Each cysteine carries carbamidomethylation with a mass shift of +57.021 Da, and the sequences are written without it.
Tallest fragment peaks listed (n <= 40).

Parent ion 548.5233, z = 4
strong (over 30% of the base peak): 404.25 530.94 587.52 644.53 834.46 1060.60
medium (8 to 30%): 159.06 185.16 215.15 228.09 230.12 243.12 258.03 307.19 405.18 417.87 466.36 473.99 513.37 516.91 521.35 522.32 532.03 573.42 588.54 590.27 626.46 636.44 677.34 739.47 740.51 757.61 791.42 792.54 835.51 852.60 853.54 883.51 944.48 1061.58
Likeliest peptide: LNHRPSEPELNLNSWPCK (very strong, 99%)
Molecular formula: C95H147N29O29S; Monoisotopic mass: 2190.0640 Da; Mass error: +0.0 ppm; Share of listed intensity explained: 63%; Backbone bonds with an ion: 12 of 17; Protein: Phosphatase and actin regulator 4 (PHACTR4, Q8IZ21); Protein positions: 552-569; Order not shown by the fragments: L1-N2, H3-R4, P5-E7, C17-K18
Ion assignments:
307.19,y2
404.25,y3
590.27,y4
677.34,y5
791.42,y6
228.09,b2
521.35,b4
834.46,b7
417.87,b7++
466.36,b8++
1060.60,b9
530.94,b9++
587.52,b10++
644.53,b11++
159.06,imm W
405.18,y3 iso1
835.51,b7 iso1
1061.58,b9 iso1

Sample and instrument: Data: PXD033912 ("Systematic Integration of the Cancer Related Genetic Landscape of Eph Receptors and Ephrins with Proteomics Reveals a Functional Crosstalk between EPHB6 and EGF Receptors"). Organism of origin: Homo sapiens. Tetracycline-induced Flp-In T-REx HEK293 cells, biotin 24 h, RIPA lysis, streptavidin pulldown, acid elution, SCX spin-tip trypsin digestion, StageTip C18 cleanup; nanoLC C18 90 min gradient, Orbitrap Fusion DDA, HCD, ion trap MS2. Sample conditions: strain: HEK293 Flp-In T-REx; material: cells; extract: streptavidin pulldown (BioID). The instrument in this experiment was Orbitrap Fusion. MS2 resolution: low (0.5 m/z tolerance).